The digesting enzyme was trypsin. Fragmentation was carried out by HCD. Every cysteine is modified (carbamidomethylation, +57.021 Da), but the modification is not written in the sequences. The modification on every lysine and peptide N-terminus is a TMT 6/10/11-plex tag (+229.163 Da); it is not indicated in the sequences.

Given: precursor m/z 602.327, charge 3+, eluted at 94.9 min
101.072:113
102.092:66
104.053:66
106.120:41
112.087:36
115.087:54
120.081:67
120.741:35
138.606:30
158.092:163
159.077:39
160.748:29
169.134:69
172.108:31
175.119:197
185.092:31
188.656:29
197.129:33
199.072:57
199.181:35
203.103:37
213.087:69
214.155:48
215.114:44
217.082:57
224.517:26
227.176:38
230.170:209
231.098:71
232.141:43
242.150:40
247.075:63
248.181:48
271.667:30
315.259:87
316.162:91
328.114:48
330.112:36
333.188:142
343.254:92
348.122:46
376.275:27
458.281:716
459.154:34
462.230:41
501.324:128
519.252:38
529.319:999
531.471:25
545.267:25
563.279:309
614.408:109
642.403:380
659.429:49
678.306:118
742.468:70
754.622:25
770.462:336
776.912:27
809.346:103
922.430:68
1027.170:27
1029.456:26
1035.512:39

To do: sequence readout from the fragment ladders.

The 3+ precursor ion, m/z 602.327, has neutral mass 1803.959 Da.

Beginning at water plus a proton (19.018), read the y ions from the C-terminus:
y1 175.119: +156.101 = R
y2 232.141: +57.022 = G
y3 333.188: +101.047 = T
y4 462.230: +129.042 = E
y5 563.279: +101.049 = T
y6 678.306: +115.027 = D
y7 809.346: +131.040 = M
y8 922.430: +113.084 = L/I
y9 1035.512: +113.082 = L/I
From the last y ion to the whole peptide (MH+): 769.45 = an open gap

For the b series, read from the N-terminus and start from a proton (1.007):
b1 343.254: +342.247 = L/I with the terminal +229.16
b2 458.281: +115.027 = D
b3 529.319: +71.038 = A
b4 642.403: +113.084 = L/I
b5 770.462: +128.059 = Q

Peptide: IDAIQLIMDTETGR | calculated mass: 1803.960 Da. Caveat: nothing in these steps tells L from I.

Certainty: 0.99
Peak assignments:
y1 175.119
y2 232.141
y3 333.188
y4 462.230
y5 563.279
y6 678.306
y7 809.346
y8 922.430
y9 1035.512
b1 343.254
b2 458.281
b3 529.319
b4 642.403
b5 770.462
y1-NH3 158.092
y2-NH3 215.114
y3-NH3 316.162
y5-H2O 545.267
a1 315.259
a3 501.324
a4 614.408
a5 742.468
int TG 159.077
int DT-H2O 199.072
int LI-CO 199.181
int TE-CO 203.103
int TE-H2O 213.087
int IQ-CO 214.155
int DT 217.082
int LI 227.176
int TE 231.098
int IQ 242.150
int MD 247.075
int MDT-H2O 330.112
int MDT 348.122
imm. Q 101.072
imm. M 104.053
imm. R-NH3 112.087
tag ion 230.170